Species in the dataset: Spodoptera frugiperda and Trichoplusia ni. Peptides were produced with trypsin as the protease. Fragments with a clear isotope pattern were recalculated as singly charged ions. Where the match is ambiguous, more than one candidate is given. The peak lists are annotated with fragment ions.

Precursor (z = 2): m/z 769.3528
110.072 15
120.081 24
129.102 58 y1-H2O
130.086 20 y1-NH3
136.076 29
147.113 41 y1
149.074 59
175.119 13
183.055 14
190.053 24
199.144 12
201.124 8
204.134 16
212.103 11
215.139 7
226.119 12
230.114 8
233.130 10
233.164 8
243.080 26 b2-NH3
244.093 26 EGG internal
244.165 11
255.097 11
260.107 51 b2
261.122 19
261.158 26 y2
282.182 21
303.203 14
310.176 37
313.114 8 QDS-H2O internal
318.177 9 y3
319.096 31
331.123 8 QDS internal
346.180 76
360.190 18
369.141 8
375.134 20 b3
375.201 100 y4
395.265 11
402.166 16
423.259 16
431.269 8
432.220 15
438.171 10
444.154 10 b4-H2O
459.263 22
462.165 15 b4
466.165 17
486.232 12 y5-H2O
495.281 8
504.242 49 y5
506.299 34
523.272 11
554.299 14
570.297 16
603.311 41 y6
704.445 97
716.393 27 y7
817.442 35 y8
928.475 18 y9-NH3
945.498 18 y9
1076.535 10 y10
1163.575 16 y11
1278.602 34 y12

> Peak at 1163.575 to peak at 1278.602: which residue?
Here the gap is 115.027, a match for aspartate (D) with its residue mass of 115.027.

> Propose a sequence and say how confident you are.
  MQDSMQTLVEGGNK | near certain

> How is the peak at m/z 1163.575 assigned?
The annotation at m/z 1163.575 is y11, which stands for the last 11 residues (SMQTLVEGGNK), charge 1+.

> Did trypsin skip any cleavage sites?
No site was missed.